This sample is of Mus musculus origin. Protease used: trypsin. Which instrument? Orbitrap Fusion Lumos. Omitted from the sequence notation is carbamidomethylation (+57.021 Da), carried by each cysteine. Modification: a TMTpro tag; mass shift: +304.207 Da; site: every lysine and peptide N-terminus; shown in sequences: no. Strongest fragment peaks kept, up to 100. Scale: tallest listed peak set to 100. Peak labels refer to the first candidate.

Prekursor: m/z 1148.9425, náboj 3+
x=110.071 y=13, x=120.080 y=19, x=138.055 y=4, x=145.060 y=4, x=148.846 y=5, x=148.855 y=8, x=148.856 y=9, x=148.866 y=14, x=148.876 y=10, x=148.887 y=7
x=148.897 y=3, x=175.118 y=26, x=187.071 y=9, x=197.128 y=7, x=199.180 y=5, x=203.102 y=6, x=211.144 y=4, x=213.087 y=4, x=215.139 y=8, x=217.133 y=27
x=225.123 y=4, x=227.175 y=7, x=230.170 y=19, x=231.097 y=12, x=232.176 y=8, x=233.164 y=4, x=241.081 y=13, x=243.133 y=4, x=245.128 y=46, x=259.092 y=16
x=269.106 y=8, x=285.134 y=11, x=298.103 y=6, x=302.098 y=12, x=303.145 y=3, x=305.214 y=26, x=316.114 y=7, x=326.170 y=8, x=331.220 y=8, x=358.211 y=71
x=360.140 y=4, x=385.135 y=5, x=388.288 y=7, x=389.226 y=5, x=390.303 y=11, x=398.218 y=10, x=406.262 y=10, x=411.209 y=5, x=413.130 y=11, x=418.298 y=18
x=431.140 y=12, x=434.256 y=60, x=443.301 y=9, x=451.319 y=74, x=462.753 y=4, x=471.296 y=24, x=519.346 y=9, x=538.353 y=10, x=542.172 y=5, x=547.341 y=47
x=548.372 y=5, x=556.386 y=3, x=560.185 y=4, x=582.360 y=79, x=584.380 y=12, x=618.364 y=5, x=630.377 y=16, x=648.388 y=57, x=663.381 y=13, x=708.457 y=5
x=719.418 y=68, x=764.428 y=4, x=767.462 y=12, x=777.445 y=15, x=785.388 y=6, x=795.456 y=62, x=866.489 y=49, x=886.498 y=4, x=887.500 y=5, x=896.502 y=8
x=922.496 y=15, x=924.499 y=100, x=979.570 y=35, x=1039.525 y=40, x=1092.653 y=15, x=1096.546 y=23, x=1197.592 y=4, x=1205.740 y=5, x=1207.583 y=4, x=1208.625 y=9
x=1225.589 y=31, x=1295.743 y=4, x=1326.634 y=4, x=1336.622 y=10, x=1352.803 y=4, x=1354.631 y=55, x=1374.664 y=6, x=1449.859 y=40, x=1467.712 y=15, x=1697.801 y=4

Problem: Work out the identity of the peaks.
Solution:
| m/z | ion |
|---|---|
| 451.32 | y1 +K |
| 582.36 | y2 +M |
| 719.42 | y3 +H |
| 866.49 | y4 +F |
| 979.57 | y5 +L |
| 1092.65 | y6 +I |
| 1205.74 | y7 +L |
| 1352.80 | y8 +F |
| 1449.86 | y9 +P |
| 434.26 | b1 +E |
| 547.34 | b2 +I |
| 648.39 | b3 +T |
| 795.46 | b4 +F |
| 924.50 | b5 +E |
| 630.38 | b3-H2O |
| 777.45 | b4-H2O |
| 1207.58 | b8-NH3 |
| 1336.62 | b9-NH3 |
| 406.26 | a1 |
| 519.35 | a2 |
| 767.46 | a4 |
| 896.50 | a5 |
| 187.07 | GE internal |
| 197.13 | IT-H2O internal |
| 199.18 | LI-CO internal |
| 203.10 | TE-CO internal |
| 211.14 | LP internal |
| 213.09 | TE-H2O internal |
| 215.14 | IT internal |
| 217.13 | PF-CO internal |
| 225.12 | EL-H2O internal |
| 227.18 | LI internal |
| 231.10 | TE internal |
| 241.08 | EE-H2O internal |
| 243.13 | EL internal |
| 245.13 | PF internal |
| 259.09 | EE internal |
| 269.11 | HM internal |
| 285.13 | FH internal |
| 298.10 | GEE-H2O internal |
| 316.11 | GEE internal |
| 358.21 | LPF internal |
| 360.14 | TEE internal |
| 398.22 | LFH internal |
| 471.30 | LPFL internal |
| 584.38 | PFLIL internal |
| 110.07 | H immonium |
| 120.08 | F immonium |
| 305.21 | intact tag |

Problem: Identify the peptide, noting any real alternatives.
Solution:
  EITFENGEELTEEGLPFLILFHMK	near certain